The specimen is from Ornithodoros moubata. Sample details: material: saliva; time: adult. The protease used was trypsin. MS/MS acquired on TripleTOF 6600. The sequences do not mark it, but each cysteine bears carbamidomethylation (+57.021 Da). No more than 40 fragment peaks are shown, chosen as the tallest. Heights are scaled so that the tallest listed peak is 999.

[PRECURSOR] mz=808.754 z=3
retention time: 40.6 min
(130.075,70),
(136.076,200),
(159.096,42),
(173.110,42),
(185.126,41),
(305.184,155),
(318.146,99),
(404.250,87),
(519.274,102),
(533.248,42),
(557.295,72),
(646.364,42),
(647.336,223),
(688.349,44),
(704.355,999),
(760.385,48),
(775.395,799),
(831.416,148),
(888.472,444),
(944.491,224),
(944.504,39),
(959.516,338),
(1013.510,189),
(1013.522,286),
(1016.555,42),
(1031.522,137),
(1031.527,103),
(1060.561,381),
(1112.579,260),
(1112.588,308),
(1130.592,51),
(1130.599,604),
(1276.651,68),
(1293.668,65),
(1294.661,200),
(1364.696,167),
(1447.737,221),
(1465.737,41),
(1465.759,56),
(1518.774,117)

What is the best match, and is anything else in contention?
NPSPHNLALSVYATALAGQDVSAK, probability 99%

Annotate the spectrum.
  136.076 immonium Y
  305.184 y3
  404.250 y4
  519.274 y5
  533.248 b5
  557.295 b11-NH3(2+)
  646.364 PHNLAL internal
  647.336 y6
  704.355 y7
  760.385 b7
  775.395 y8
  831.416 b8
  888.472 y9
  944.491 b9
  959.516 y10
  1013.522 b10-H2O
  1031.527 b10
  1060.561 y11
  1112.588 b11-H2O
  1130.592 b11
  1276.651 b12-NH3
  1293.668 b12
  1294.661 y13
  1364.696 b13
  1447.737 b14-H2O
  1465.737 b14
  1518.774 b15-H2O

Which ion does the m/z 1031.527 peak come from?
The identity of the m/z 1031.527 peak is b10: the first 10 residues (NPSPHNLALS), charge 1+.